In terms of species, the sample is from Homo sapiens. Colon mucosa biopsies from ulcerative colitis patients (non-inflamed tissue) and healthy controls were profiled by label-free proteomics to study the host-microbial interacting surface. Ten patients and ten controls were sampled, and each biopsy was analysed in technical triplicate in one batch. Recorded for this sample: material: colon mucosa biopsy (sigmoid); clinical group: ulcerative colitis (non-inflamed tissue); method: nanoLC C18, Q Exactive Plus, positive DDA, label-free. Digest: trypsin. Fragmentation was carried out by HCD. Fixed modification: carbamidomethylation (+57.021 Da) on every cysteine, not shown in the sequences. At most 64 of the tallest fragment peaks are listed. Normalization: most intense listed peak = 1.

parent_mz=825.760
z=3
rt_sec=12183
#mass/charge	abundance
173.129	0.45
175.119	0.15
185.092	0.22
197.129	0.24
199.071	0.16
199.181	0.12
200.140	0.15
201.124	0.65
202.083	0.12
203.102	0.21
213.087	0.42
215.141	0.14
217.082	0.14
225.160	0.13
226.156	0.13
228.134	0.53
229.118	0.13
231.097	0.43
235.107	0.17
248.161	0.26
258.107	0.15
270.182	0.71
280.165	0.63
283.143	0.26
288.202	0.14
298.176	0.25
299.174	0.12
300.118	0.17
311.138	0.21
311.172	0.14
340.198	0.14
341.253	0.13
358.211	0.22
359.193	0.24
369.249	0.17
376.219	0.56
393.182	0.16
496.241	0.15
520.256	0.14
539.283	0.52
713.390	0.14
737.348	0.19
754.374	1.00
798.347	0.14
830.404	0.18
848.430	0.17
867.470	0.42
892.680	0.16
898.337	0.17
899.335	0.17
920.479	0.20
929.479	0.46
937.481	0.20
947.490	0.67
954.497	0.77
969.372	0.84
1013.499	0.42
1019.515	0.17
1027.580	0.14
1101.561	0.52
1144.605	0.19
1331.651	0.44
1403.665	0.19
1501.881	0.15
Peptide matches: {"VGLVQFSDTPVTEFSLNTYQTK with an M+1 precursor": "90%"}
Chemical formula: C112H172N26O37; Matched intensity: 42%; Organism: Homo sapiens; Neutral mass: 2474.258 Da (M+1 peak); Stretches of unproven order: V1-L3, Q5-T9, P10-V11, T12-E13, S15-L16, N17-T18, T21-K22
Fragment matches:
y2	248.16
y3	376.22
y4	539.28
y6	754.37
y8	954.50
y9	1101.56
y11	1331.65
b3	270.18
b4	369.25
b9	947.49
y3-18	358.21
y3-17	359.19
y6-17	737.35
b9-18	929.48
a4	341.25
int TPV-18	280.17
int TPV	298.18